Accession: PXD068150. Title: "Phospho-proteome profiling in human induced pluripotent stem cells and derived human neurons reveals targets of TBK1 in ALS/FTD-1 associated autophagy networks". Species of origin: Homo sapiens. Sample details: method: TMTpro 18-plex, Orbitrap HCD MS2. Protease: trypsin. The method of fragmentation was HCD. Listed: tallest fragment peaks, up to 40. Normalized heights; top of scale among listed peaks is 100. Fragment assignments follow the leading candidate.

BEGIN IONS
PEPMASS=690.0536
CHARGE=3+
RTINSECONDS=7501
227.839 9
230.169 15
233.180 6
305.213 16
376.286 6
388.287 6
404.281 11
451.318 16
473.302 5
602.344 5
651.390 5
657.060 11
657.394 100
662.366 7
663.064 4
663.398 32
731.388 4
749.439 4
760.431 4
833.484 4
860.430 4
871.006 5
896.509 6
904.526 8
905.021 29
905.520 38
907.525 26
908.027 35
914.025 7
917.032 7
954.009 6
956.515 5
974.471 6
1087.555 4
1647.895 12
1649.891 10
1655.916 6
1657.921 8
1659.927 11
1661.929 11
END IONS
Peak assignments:
y1 451.318
y7 2+ 749.439
b1 404.281
b2-H3PO4 473.302
b3-H3PO4 602.344
b4-H3PO4 731.388
b5-H3PO4 860.430
b6-H3PO4 974.471
b7-H3PO4 1087.555
b8-H3PO4 2+ 760.431
a1 376.286
precursor-H3PO4 3+ 657.394
cleaved tag 305.213
Peptide call: [TMTpro]-VS[Phospho]EEENLK[TMTpro]K[TMTpro] - confident, 99%
Modified residues: a TMTpro tag on the N-terminus, phosphorylation on S2, a TMTpro tag on K8 and a TMTpro tag on K9
Formula: C69[13C]21H154N15[15N]6O30P
Calculated mass: 2067.1435 Da
Precursor mass error: -2.2 ppm
Backbone bonds with an ion: 3 of 8
Measured neutral mass: 2067.139 Da